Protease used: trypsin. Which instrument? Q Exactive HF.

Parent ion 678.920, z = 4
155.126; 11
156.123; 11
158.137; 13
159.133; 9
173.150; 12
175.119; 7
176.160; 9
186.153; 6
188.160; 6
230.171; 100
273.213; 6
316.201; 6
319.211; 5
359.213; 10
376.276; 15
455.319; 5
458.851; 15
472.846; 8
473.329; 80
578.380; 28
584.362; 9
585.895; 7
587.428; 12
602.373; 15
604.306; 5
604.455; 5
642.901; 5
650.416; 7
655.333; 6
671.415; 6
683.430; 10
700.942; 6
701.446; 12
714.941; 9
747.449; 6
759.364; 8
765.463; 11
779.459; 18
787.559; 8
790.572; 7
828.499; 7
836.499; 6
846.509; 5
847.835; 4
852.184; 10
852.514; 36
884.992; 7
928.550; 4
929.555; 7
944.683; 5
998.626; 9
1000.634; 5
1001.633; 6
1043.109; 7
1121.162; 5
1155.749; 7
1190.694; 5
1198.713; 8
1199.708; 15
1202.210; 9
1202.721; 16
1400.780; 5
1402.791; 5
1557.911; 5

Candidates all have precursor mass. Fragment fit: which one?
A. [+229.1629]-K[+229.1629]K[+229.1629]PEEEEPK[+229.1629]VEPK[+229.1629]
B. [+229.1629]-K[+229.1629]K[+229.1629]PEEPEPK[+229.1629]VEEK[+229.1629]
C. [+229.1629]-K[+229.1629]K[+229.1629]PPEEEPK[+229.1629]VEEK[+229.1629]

A

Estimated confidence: 0.99
Marked peaks:
m/z 230.171: cleaved tag
m/z 473.329: y2
m/z 578.380: y6^2
m/z 779.459: b7^2
m/z 376.276: y1
m/z 602.373: y3
m/z 587.428: b1
m/z 701.446: y4
m/z 683.430: y4-H2O
m/z 714.941: b6^2
m/z 584.362: y3-H2O
m/z 472.846: b2^2
m/z 650.416: b5^2
m/z 1155.749: y6
m/z 585.895: b4^2
m/z 884.992: y11^2
m/z 671.415: b9^3
m/z 747.449: b11^3
m/z 1557.911: b7
m/z 642.901: y7^2
m/z 944.683: b2
m/z 455.319: y2-H2O